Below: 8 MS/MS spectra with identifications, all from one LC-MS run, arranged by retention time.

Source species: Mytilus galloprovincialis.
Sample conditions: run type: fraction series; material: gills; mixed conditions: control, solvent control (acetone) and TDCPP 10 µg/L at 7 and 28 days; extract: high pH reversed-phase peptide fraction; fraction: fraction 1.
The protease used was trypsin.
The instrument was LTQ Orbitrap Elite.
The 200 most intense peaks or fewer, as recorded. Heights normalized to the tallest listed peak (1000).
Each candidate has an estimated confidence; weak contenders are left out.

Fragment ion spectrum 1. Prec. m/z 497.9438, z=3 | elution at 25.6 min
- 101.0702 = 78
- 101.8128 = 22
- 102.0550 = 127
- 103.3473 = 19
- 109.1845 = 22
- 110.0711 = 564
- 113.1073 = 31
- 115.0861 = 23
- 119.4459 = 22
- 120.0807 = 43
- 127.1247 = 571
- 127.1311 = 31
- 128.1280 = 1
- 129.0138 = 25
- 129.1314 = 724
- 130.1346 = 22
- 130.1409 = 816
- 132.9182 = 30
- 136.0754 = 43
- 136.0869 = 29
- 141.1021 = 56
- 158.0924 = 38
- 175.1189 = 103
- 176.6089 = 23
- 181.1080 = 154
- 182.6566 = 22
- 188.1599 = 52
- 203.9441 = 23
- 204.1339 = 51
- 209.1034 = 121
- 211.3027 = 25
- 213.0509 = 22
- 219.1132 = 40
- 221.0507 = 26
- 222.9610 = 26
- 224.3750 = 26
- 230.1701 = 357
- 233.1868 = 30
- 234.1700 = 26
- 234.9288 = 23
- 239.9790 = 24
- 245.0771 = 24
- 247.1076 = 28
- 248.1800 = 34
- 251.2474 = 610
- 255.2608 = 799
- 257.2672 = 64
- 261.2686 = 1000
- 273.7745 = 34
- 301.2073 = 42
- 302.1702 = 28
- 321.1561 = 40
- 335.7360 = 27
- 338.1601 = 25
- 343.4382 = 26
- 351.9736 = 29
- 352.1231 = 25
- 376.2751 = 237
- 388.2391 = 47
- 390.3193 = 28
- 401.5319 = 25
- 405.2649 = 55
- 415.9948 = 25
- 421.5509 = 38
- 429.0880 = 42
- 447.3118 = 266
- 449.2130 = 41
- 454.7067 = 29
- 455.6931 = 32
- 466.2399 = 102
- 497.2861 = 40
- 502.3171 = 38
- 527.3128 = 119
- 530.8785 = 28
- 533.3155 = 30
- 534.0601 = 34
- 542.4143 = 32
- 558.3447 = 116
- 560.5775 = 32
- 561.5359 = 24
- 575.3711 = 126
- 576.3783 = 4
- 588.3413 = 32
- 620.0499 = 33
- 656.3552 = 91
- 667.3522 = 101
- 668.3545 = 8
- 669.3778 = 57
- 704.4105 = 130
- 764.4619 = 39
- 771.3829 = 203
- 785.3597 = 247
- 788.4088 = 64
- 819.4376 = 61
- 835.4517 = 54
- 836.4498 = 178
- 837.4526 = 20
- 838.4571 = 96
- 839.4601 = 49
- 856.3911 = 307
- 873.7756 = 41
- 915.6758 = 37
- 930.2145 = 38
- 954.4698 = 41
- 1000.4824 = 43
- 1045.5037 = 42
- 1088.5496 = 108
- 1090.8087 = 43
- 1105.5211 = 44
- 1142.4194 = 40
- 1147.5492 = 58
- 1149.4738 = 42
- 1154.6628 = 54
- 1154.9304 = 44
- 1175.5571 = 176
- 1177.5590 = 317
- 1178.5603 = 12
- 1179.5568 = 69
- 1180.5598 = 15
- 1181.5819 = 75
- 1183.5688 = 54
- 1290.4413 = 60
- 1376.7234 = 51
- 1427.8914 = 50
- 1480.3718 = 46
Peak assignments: Q immonium at 101.0702, E immonium at 102.0550, reporter at 127.1247, reporter at 127.1311, reporter at 128.1280, reporter at 129.1314, reporter at 130.1346, reporter at 130.1409, tag ion at 230.1701, b1 at 301.2073, y1 at 376.2751, b2 at 388.2391, y2 at 447.3118, b3-NH3 at 527.3128, y3-NH3 at 558.3447, y3 at 575.3711, y3 isotope at 576.3783, b4-NH3 at 656.3552, y4 at 704.4105, b5-NH3 at 771.3829, b5 at 788.4088, y5 at 819.4376, b7 at 1045.5037
Sequence: [TMT6plex]-ASREDEQAK[TMT6plex]
ID confidence: 0.99
Error: +0.1 ppm | Taxon: Mytilus galloprovincialis | Neutral mass: 1490.810 Da

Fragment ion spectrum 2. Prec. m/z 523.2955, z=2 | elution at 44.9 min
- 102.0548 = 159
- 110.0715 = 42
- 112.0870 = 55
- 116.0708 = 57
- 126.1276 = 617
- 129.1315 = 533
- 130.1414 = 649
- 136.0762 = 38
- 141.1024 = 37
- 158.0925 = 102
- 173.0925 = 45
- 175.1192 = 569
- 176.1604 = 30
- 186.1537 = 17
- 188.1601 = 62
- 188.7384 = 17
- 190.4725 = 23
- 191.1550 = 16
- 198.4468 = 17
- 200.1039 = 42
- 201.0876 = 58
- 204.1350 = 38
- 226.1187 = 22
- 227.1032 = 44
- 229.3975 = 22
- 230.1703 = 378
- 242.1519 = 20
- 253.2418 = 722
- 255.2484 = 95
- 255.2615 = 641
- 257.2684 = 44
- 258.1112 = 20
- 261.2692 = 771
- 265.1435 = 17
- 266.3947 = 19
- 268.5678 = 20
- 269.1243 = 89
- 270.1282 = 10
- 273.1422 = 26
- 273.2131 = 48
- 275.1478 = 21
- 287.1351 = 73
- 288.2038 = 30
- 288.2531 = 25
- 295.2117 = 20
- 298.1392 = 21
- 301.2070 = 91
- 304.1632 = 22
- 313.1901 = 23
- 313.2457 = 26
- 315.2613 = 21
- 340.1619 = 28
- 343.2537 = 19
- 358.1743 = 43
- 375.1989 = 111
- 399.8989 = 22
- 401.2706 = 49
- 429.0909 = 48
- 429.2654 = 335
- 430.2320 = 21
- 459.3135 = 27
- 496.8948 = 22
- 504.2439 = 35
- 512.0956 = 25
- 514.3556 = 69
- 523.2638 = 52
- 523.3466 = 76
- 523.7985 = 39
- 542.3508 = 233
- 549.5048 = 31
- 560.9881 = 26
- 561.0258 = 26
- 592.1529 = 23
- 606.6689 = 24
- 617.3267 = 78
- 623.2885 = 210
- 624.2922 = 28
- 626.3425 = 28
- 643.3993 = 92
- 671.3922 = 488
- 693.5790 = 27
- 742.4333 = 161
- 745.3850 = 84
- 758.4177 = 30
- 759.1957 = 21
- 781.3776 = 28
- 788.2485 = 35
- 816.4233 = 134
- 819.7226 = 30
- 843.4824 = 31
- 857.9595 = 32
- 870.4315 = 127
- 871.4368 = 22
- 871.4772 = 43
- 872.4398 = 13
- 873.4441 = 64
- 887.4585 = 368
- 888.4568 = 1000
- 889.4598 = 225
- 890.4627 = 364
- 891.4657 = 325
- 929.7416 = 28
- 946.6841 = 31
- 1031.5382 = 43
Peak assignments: E immonium at 102.0548, R-NH3 immonium at 112.0870, reporter at 126.1276, reporter at 129.1315, reporter at 130.1414, y1-NH3 at 158.0925, y1 at 175.1192, tag ion at 230.1703, a1 at 273.2131, y2-NH3 at 287.1351, b1 at 301.2070, y2 at 304.1632, y3-NH3 at 358.1743, y3 at 375.1989, a2 at 401.2706, b2 at 429.2654, y4 at 504.2439, a3 at 514.3556, b3 at 542.3508, y5 at 617.3267, a4 at 643.3993, b4 at 671.3922, b5 at 742.4333, y6 at 745.3850, a6 at 843.4824, b6 at 871.4772
Sequence: [TMT6plex]-AQLEAER
ID confidence: 0.99
Error: -0.2 ppm | Neutral mass: 1044.576 Da

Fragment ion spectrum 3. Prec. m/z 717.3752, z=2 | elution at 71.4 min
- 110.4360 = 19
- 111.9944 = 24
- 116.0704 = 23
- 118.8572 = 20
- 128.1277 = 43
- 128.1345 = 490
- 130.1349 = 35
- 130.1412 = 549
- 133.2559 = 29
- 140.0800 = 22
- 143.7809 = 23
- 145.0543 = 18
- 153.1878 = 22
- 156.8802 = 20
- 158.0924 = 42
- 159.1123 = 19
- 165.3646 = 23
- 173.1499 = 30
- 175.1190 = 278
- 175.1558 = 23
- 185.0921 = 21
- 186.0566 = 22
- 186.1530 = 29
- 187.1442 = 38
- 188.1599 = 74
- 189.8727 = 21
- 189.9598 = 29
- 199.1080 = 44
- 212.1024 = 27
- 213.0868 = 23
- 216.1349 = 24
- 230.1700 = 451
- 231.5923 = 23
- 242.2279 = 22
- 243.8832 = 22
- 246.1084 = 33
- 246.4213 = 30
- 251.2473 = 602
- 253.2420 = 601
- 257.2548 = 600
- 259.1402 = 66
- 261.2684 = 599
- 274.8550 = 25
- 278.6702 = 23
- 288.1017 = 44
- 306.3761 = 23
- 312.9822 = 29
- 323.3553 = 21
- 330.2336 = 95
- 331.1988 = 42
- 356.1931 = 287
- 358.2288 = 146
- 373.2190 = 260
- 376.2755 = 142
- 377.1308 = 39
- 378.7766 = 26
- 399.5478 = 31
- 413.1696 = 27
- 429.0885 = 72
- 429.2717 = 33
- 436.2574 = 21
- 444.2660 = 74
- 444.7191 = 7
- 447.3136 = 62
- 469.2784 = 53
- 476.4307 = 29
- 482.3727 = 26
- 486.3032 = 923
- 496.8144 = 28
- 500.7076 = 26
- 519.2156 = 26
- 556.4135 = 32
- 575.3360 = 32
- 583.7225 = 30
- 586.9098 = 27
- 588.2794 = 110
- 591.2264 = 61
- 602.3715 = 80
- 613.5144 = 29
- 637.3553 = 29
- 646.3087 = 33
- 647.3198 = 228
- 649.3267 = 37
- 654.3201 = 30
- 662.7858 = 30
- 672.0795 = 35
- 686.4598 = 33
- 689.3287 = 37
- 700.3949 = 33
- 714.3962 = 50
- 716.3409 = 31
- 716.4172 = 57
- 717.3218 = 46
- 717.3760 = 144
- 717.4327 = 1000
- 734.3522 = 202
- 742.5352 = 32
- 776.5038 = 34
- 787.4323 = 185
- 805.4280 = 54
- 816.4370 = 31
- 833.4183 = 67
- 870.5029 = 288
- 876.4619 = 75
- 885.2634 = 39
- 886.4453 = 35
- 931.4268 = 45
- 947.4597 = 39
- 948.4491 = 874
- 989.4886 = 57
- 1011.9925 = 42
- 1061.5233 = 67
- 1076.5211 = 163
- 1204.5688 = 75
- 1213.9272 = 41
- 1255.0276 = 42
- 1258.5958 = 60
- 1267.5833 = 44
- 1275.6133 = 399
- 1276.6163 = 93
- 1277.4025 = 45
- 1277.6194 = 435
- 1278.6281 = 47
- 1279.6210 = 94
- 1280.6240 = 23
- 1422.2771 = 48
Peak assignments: reporter at 128.1277, reporter at 128.1345, reporter at 130.1349, reporter at 130.1412, y1-NH3 at 158.0924, y1 at 175.1190, tag ion at 230.1700, y2-NH3 at 259.1402, a1 at 330.2336, y3-NH3 at 356.1931, b1 at 358.2288, y3 at 373.2190, int(SSDS) at 377.1308, y4-NH3 at 469.2784, y4 at 486.3032, b4 at 647.3198, y6 at 700.3949, p^2+ at 717.3760, b5 at 734.3522, y7 at 787.4323, a6 at 805.4280, b6 at 833.4183, b7-NH3 at 931.4268, b7 at 948.4491, y9 at 989.4886, b8 at 1061.5233, y10 at 1076.5211
Sequence: [TMT6plex]-QSSDSVDIPTR
ID confidence: 0.99
Error: -0.2 ppm | Taxon: Mytilus galloprovincialis | Neutral mass: 1432.736 Da

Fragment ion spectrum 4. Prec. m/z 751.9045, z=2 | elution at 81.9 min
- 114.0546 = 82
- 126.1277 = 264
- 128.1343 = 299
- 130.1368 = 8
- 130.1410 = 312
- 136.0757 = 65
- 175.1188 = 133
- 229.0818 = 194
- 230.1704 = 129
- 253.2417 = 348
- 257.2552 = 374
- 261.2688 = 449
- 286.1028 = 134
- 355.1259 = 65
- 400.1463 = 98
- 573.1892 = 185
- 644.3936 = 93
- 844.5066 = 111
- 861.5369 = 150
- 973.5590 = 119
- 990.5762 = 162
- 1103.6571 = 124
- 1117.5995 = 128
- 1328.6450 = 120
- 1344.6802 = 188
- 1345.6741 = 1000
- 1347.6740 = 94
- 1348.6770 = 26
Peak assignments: b1 at 114.0546, reporter at 126.1277, reporter at 128.1343, reporter at 130.1368, reporter at 130.1410, y1 at 175.1188, b2 at 229.0818, tag ion at 230.1704, b3 at 286.1028, b4 at 400.1463, y3-NH3 at 644.3936, y5-NH3 at 844.5066, y5 at 861.5369, y6-NH3 at 973.5590, y6 at 990.5762, y7 at 1103.6571
Sequence: [Acetyl]-ADGNLETVEK[TMT6plex]R
ID confidence: 0.99
Error: +0.3 ppm | Taxon: Mytilus galloprovincialis | Neutral mass: 1501.794 Da

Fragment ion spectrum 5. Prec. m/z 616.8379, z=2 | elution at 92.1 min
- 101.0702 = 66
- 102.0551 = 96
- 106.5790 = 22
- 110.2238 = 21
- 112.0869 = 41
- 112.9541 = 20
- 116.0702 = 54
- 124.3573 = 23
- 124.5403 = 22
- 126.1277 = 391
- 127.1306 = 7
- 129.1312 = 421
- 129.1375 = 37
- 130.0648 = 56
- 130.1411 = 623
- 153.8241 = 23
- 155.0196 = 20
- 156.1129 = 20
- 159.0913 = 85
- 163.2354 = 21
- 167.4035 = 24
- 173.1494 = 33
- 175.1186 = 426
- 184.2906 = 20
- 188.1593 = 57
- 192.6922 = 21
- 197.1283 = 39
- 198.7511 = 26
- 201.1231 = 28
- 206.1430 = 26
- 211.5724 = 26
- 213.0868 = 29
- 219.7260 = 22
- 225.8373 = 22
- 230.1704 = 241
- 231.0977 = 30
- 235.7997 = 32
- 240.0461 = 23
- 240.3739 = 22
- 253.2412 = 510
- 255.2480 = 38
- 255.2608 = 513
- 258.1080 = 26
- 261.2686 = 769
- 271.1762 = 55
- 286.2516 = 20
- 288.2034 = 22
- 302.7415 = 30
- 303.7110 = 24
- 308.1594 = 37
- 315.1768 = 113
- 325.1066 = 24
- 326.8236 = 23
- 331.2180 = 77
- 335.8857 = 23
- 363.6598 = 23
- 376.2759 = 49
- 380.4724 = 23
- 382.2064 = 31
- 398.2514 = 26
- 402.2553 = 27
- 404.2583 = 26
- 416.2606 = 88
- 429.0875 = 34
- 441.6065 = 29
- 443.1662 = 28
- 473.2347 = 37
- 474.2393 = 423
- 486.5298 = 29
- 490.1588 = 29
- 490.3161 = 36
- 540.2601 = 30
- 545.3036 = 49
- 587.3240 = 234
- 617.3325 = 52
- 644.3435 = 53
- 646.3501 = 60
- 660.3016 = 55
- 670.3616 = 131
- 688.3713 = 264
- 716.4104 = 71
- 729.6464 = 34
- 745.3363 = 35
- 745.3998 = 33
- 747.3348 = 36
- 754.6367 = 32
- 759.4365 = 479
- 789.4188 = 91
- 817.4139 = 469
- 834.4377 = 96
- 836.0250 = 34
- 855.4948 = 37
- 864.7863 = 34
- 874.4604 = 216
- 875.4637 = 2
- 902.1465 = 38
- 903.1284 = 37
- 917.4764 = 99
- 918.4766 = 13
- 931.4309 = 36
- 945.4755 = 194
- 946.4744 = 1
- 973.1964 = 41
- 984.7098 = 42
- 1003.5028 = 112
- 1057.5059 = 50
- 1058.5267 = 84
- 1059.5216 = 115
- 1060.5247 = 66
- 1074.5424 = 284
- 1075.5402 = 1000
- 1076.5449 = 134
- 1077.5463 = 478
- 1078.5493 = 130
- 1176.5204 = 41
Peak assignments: Q immonium at 101.0702, E immonium at 102.0551, R-NH3 immonium at 112.0869, reporter at 126.1277, reporter at 127.1306, reporter at 129.1312, reporter at 129.1375, reporter at 130.1411, y1 at 175.1186, tag ion at 230.1704, y2-NH3 at 271.1762, y2 at 288.2034, a1 at 331.2180, y3-H2O at 398.2514, y3 at 416.2606, b2 at 474.2393, y4 at 545.3036, b3 at 587.3240, y5 at 646.3501, b4-H2O at 670.3616, b4 at 688.3713, y6 at 759.4365, a5 at 789.4188, b5 at 817.4139, y7 at 874.4604, y7 isotope at 875.4637, a6 at 917.4764, a6 isotope at 918.4766, b6 at 945.4755, b6 isotope at 946.4744
Sequence: [TMT6plex]-EDLTEQLR
ID confidence: 0.99
Error: +0.1 ppm | Neutral mass: 1231.661 Da

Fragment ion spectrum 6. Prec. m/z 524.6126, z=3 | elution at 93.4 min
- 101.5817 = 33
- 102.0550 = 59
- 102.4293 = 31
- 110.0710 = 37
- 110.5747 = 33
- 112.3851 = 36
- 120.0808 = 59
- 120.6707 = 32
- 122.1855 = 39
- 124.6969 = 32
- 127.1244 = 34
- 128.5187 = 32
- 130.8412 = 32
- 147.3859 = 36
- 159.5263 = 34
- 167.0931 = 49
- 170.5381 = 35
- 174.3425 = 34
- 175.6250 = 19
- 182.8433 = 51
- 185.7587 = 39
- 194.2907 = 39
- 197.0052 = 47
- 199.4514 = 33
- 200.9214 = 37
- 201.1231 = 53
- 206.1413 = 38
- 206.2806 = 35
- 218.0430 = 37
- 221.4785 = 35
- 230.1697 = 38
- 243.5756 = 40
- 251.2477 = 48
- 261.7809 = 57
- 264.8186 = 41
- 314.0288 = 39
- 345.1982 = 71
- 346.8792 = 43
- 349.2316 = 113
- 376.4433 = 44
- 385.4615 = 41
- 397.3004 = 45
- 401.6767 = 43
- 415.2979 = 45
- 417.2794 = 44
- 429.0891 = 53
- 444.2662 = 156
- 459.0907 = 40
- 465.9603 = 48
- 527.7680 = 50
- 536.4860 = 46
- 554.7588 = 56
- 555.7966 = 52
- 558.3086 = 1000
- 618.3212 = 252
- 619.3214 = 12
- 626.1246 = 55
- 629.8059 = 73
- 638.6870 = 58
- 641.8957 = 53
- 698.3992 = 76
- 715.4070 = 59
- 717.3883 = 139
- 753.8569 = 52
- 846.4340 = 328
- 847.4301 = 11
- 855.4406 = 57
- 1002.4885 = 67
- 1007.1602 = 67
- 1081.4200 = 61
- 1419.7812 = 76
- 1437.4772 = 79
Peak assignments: E immonium at 102.0550, reporter at 127.1244, tag ion at 230.1697, b1 at 345.1982, b2 at 444.2662, b3 at 558.3086, y5 at 618.3212, y5 isotope at 619.3214, y6 at 717.3883, y7 at 846.4340, y7 isotope at 847.4301, b6 at 855.4406
Sequence: [TMT6plex]-DVNPAEVEQVSR
ID confidence: 0.99
Error: +0.4 ppm | Taxon: Mytilus galloprovincialis | Neutral mass: 1570.816 Da

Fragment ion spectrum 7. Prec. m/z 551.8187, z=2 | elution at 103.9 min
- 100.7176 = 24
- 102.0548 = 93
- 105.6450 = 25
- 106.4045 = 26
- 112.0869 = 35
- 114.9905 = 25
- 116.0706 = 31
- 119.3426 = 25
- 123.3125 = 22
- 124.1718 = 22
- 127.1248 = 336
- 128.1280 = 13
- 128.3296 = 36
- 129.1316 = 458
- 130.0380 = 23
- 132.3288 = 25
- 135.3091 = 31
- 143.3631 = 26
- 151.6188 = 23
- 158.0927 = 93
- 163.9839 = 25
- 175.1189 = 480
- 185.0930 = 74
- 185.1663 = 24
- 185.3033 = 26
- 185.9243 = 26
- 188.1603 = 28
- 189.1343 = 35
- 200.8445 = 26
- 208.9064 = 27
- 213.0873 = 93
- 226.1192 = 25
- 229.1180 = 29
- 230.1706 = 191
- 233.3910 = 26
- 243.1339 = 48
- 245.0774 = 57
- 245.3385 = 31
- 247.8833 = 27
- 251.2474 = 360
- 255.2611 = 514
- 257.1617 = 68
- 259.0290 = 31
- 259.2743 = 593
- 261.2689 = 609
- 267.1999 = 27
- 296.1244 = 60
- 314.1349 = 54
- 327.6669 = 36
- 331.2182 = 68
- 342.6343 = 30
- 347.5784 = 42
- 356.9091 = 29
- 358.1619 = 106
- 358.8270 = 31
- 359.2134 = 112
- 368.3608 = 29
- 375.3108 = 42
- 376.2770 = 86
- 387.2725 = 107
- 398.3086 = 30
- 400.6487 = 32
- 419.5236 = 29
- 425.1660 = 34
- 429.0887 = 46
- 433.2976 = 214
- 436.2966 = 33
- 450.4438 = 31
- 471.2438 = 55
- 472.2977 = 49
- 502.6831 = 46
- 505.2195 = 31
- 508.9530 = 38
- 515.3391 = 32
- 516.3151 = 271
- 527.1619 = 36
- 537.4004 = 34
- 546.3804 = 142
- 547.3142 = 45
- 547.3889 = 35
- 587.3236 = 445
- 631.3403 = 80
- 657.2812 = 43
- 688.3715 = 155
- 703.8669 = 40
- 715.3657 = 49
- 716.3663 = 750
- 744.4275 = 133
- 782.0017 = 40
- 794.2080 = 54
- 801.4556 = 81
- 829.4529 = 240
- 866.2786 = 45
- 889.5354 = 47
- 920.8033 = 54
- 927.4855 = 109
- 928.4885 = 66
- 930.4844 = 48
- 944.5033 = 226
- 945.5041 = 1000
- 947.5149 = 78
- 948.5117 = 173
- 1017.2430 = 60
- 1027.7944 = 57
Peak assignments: E immonium at 102.0548, R-NH3 immonium at 112.0869, reporter at 127.1248, reporter at 128.1280, reporter at 129.1316, y1-NH3 at 158.0927, y1 at 175.1189, tag ion at 230.1706, y2-NH3 at 257.1617, a1 at 331.2182, int(IDE) at 358.1619, b1 at 359.2134, y3 at 387.2725, int(IDEL) at 471.2438, b2 at 472.2977, y4 at 516.3151, b3 at 587.3236, y5 at 631.3403, a4 at 688.3715, b4 at 716.3663, y6 at 744.4275, a5 at 801.4556, b5 at 829.4529
Sequence: [TMT6plex]-EIDELVR
ID confidence: 0.98
Error: -0.4 ppm | Taxon: Mytilus galloprovincialis | Neutral mass: 1101.623 Da

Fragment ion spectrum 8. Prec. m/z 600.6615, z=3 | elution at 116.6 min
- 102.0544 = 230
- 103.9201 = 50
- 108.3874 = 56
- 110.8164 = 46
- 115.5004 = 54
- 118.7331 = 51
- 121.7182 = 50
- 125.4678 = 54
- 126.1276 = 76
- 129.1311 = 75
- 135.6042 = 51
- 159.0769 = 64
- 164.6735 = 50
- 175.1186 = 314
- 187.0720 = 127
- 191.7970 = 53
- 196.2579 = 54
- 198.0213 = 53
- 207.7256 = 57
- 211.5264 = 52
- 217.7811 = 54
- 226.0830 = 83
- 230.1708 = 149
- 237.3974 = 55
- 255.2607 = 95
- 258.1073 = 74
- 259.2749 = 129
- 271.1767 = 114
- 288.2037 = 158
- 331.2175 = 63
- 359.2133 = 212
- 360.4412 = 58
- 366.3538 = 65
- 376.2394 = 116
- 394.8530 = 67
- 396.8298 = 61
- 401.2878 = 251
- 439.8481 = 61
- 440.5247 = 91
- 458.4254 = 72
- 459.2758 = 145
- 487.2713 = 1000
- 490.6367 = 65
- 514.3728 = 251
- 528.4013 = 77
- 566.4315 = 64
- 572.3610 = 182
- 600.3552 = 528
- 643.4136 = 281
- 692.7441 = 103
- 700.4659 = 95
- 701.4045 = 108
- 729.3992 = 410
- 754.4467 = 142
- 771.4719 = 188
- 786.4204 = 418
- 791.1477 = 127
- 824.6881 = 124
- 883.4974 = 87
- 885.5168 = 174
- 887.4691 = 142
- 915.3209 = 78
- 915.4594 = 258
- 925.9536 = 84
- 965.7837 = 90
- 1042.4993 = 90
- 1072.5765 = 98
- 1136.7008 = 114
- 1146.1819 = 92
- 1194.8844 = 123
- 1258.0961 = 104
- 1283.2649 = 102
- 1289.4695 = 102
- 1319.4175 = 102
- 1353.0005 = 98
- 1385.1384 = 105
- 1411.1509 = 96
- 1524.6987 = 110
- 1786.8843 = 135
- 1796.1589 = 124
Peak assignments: E immonium at 102.0544, reporter at 126.1276, reporter at 129.1311, int(EG-CO) at 159.0769, y1 at 175.1186, int(EG) at 187.0720, tag ion at 230.1708, int(QE) at 258.1073, y2-NH3 at 271.1767, y2 at 288.2037, a1 at 331.2175, b1 at 359.2133, y3 at 401.2878, a2 at 459.2758, b2 at 487.2713, y4 at 514.3728, a3 at 572.3610, y5 at 643.4136, a4 at 701.4045, b4 at 729.3992, y6-NH3 at 754.4467, y6 at 771.4719, b5 at 786.4204, y7 at 885.5168, a6 at 887.4691, b6 at 915.4594
Sequence: [TMT6plex]-EQLEGENQELIIR
ID confidence: 0.99
Error: -0.1 ppm | Taxon: Mytilus galloprovincialis | Neutral mass: 1798.963 Da